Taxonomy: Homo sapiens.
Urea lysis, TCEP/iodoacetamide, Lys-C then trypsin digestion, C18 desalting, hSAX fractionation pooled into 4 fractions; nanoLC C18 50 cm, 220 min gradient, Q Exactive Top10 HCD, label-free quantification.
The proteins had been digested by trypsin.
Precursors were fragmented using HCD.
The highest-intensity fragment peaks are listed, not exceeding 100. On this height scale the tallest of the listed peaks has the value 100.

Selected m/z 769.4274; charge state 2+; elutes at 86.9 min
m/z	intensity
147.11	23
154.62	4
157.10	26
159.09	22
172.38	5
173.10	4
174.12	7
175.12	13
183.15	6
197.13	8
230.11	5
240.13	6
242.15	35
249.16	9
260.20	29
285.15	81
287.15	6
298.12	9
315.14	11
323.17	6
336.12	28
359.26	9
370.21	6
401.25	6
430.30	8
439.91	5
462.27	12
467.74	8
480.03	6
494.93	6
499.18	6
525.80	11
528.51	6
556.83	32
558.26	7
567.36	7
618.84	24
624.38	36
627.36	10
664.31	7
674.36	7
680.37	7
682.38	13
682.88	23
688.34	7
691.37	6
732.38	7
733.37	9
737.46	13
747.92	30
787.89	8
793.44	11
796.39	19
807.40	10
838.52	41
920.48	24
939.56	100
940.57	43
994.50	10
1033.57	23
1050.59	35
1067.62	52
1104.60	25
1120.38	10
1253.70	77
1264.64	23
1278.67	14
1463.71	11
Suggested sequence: [Carbamyl]-LQWQTTLGHAVLK
Probability correct: 0.99
Mass error: -0.7 ppm; Share of listed intensity explained: 56%; Bonds covered: 12 of 12; Protein match: Cullin-4A (CUL4A, Q13619); Neutral mass: 1536.840 Da; Residues the ladder does not order: none
Interpreted peaks: y1 (147.11); y2 (260.20); y3 (359.26); y4 (430.30); y5 (567.36); y6 (624.38); y7 (737.46); y8 (838.52); y9 (939.56); y10 (1067.62); y11 (1253.70); y11²⁺ (627.36); y12²⁺ (691.37); b1 (157.10); b2 (285.15); b11 (1278.67); y10-NH3 (1050.59); y10-NH3²⁺ (525.80); y11-NH3²⁺ (618.84); y12-H2O²⁺ (682.38); y12-NH3²⁺ (682.88); QT internal (230.11); QW-CO internal (287.15); QW internal (315.14); immonium W (159.09)